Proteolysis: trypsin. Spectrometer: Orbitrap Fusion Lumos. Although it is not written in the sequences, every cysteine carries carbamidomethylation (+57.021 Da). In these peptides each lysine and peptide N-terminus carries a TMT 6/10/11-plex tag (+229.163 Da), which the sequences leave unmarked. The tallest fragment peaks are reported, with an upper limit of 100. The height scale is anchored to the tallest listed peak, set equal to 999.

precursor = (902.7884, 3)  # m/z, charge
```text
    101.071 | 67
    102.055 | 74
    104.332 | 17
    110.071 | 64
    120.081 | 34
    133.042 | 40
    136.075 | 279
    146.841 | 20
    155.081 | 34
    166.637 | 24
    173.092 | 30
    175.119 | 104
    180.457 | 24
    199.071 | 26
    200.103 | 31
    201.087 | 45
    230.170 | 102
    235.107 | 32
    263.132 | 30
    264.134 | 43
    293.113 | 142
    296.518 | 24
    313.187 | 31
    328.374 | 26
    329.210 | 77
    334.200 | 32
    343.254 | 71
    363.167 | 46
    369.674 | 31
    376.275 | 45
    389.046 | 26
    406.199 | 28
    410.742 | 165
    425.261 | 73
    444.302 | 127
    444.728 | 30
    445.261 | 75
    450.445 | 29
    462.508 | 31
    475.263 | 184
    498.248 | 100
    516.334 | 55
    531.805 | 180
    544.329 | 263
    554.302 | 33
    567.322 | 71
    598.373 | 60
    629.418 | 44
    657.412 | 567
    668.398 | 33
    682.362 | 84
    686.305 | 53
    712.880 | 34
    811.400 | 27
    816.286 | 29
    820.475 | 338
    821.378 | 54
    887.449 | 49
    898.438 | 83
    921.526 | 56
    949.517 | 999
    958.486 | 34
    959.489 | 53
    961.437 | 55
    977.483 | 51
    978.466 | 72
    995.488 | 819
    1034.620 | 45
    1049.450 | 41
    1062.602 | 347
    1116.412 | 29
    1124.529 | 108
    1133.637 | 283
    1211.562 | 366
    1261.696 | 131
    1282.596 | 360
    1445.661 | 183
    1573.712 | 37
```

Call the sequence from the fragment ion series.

From precursor m/z 902.7884 and charge 3+, the neutral mass comes to 2705.343 Da.

y ladder from the C-terminus, baseline water + proton = 19.018:
y1 175.119: +156.101 = R
y3 425.261: +250.142 = tentatively H + L/I, order unknown
y4 554.302: +129.041 = E
y5 682.362: +128.060 = Q
y6 811.400: +129.038 = E
y7 898.438: +87.038 = S
y8 995.488: +97.050 = P
y9 1124.529: +129.041 = E
y10 1211.562: +87.033 = S
y11 1282.596: +71.034 = A
y12 1445.661: +163.065 = Y
y13 1573.712: +128.051 = Q
What is left from the last y ion to MH+: 1132.64 = a gap (residues unknown)

Reading the b ions from the N-terminus, with a proton (1.007) as the start:
b2 445.261: +444.254 = tentatively N + T, or Q + S, after taking off the terminal +229.16, order unknown
b3 544.329: +99.068 = V
b4 657.412: +113.083 = L/I
b5 820.475: +163.063 = Y
b6 949.517: +129.042 = E
b7 1062.602: +113.085 = L/I
b8 1133.637: +71.035 = A
b9 1261.696: +128.059 = Q

What the steps support is [444.254 Da]VLYELAQYASEPSEQE[250.142 Da]R; they leave the rest open. Any L could be I.

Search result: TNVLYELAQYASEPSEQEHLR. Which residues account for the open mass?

- (tmt)-TN: calculated 444.254, observed 444.254
- HL: calculated 250.143, observed 250.142
Peptide mass: 2705.350 Da (calculated).

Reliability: 99%
Ions assigned:
175.12 → y1
425.26 → y3
554.30 → y4
682.36 → y5
811.40 → y6
898.44 → y7
995.49 → y8
498.25 → y8 2+
1124.53 → y9
1211.56 → y10
1282.60 → y11
1445.66 → y12
1573.71 → y13
445.26 → b2
544.33 → b3
657.41 → b4
820.48 → b5
949.52 → b6
1062.60 → b7
1133.64 → b8
1261.70 → b9
977.48 → y8-H2O
978.47 → y8-NH3
516.33 → a3
629.42 → a4
921.53 → a6
200.10 → int AQ
235.11 → int YA
293.11 → int YE
313.19 → int LAQ
363.17 → int AQY
406.20 → int LYE
101.07 → Imm-Q
102.06 → Imm-E
110.07 → Imm-H
136.08 → Imm-Y
230.17 → cleaved tag